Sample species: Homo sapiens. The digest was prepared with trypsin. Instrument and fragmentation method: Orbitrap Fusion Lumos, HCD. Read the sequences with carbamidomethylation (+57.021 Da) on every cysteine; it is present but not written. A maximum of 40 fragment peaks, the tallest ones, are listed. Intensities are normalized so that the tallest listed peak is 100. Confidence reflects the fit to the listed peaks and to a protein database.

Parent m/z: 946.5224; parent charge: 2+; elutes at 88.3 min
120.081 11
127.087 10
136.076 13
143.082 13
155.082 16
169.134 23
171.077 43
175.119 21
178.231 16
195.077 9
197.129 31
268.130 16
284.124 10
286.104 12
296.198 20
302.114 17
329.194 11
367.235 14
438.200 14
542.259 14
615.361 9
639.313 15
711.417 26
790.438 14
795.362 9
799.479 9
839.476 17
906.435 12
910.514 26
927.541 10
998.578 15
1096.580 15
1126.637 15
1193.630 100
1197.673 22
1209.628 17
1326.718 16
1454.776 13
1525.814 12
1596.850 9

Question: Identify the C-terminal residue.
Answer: R, arginine.

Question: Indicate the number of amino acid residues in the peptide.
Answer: Number of residues: 18.

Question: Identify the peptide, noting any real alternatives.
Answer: PVVAAQEAQAQAILQQAR
Est. probability: 0.99
Close rivals: -

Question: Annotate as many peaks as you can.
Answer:
ion	m/z
y1	175.119
y5	615.361
y7	799.479
y8	927.541
y9	998.578
y10	1126.637
y11	1197.673
y12	1326.718
y13	1454.776
y14	1525.814
y15	1596.850
b2	197.129
b3	296.198
b4	367.235
y6-NH3	711.417
y8-NH3	910.514
a2	169.134
AA internal	143.082

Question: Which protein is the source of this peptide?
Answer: Collagen alpha-2(XI) chain (COL11A2, P13942), residues 465 to 482.

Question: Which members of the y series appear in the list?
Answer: y1, y5, y7, y8, y9, y10, y11, y12, y13, y14 and y15.

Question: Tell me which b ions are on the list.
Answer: b2, b3 and b4.

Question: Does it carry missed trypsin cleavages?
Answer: Zero missed sites.